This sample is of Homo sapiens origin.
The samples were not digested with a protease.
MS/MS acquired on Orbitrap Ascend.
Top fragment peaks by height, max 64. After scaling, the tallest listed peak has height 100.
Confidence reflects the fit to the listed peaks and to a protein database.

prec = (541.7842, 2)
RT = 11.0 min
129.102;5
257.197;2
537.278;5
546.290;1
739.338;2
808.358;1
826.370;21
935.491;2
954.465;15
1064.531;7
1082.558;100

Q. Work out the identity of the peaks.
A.
ion	m/z
b2	257.20
y4	537.28
b5	546.29
y6	739.34
y7-H2O	808.36
y7	826.37
y8	954.47
precursor	1082.56

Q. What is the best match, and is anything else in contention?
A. KKSSDSRQF
ID confidence: 0.99
Not ruled out: none close

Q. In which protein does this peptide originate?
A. ATP-dependent RNA helicase DDX18 (DDX18, Q9NVP1), residues 660 to 668.

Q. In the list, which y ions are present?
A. y4, y6, y7 and y8.

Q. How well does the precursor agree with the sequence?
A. The m/z should be 541.7831 in theory, so the error is +2.1 ppm.

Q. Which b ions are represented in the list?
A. b2 and b5.